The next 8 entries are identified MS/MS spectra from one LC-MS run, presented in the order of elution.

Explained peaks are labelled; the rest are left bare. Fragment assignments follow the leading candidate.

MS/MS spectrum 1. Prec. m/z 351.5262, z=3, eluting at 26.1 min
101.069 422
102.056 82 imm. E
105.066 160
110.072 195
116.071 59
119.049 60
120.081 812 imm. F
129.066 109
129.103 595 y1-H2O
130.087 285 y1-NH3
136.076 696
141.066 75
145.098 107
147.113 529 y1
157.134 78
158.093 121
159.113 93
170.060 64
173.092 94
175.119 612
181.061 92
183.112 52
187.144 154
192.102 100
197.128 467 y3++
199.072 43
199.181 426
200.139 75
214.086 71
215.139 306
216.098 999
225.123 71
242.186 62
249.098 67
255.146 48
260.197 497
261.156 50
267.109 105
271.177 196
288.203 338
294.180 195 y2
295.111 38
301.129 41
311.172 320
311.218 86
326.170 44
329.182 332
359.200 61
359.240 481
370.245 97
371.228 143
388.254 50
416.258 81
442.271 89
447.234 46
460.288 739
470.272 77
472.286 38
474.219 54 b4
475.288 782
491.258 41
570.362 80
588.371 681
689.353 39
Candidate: KTEDVSVFK (probable)

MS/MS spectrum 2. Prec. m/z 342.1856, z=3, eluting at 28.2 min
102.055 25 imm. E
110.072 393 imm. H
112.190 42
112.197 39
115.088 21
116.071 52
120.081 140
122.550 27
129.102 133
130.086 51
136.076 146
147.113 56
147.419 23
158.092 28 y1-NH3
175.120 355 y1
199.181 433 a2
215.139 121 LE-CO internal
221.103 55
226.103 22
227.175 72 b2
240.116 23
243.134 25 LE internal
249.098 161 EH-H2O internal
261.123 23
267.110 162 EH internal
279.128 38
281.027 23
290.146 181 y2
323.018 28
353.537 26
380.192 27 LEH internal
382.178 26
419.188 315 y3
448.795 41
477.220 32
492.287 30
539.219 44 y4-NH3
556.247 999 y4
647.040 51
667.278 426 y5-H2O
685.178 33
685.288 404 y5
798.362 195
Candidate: ILLEHEDR (secure)

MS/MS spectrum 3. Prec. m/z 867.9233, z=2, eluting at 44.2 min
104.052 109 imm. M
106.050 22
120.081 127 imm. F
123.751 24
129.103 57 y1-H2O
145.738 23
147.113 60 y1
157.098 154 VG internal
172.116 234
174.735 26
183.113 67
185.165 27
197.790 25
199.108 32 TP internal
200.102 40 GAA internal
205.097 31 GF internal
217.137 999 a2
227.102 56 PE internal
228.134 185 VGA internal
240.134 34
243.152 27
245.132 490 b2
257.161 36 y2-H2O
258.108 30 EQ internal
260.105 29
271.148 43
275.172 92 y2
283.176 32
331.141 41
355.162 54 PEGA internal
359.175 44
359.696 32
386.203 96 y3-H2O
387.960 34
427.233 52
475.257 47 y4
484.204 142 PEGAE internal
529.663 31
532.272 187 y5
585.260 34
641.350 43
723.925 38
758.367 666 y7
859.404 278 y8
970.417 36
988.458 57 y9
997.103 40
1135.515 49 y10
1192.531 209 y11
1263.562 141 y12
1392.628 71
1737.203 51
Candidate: MIVGAAGFETPEGAEQK (secure)

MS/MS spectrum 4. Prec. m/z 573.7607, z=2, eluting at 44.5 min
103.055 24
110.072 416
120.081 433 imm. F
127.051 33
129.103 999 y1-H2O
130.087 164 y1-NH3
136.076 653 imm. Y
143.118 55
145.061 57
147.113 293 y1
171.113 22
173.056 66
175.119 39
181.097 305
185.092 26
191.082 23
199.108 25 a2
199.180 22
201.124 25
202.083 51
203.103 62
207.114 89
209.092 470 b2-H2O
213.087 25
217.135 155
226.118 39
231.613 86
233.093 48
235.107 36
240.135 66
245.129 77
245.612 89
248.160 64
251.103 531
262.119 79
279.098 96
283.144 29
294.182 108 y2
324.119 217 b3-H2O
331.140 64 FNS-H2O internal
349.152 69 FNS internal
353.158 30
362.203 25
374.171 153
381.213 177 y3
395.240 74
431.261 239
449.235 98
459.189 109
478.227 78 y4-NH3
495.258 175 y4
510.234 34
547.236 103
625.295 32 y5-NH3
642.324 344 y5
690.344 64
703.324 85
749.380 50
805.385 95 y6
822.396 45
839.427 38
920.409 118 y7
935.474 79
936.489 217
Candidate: EPDYFNSFK (secure)

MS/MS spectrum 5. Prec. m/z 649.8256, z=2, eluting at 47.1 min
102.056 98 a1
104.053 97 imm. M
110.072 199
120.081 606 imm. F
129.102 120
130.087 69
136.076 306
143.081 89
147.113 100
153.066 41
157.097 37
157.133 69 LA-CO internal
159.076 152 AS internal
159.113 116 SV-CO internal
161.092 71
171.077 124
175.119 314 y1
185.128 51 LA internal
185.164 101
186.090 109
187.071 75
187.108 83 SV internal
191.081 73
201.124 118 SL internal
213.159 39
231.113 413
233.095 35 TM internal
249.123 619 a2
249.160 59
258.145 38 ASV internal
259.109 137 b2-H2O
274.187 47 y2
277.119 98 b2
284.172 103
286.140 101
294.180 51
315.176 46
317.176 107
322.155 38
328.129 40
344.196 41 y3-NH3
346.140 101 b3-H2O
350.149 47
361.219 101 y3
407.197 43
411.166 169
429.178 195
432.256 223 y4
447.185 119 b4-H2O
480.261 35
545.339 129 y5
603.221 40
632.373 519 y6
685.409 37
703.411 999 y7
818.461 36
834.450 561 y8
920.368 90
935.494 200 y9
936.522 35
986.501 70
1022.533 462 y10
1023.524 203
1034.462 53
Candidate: EFSTMASLASVR (secure)

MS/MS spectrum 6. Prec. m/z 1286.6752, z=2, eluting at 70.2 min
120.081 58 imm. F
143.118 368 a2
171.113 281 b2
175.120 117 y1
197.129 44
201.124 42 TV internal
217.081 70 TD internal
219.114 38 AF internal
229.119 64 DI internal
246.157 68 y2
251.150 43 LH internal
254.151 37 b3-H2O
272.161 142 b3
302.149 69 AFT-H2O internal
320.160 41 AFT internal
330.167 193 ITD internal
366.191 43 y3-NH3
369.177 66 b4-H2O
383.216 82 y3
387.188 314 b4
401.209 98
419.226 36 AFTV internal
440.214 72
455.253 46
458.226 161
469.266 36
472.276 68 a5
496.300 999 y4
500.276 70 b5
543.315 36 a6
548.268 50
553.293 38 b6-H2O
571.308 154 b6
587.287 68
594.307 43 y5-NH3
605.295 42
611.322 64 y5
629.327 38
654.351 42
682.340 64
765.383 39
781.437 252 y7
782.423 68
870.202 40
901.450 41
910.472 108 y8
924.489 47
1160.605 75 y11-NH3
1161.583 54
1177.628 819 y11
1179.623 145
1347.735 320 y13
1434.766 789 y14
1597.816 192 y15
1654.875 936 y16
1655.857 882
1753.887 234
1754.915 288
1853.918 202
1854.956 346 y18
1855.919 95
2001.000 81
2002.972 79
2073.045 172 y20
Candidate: GITDIAFTVGYSGLPAVEGLDLHAR (secure)

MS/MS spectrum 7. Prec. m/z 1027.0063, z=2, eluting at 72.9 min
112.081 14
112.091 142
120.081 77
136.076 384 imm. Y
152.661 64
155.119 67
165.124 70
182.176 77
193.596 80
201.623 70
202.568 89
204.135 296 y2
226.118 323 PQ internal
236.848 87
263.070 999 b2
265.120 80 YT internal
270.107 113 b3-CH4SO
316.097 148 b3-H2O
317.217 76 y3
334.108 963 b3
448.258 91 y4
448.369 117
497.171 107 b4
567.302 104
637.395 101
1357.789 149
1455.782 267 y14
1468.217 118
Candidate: M(ox)DAYTPQLLDEGLAAMIGK (probable)

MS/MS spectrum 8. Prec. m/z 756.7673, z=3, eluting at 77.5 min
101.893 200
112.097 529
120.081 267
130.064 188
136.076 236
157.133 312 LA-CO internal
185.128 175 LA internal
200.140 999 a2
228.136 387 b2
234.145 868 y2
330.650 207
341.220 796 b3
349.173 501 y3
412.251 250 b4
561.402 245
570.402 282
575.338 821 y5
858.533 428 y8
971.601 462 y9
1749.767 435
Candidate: NLLAIAGTESGNGVIALVLIDSK (probable)

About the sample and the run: The sample: organism: Treponema pedis; material: cell pellet. Cleavage enzyme: trypsin. Measured on Q Exactive.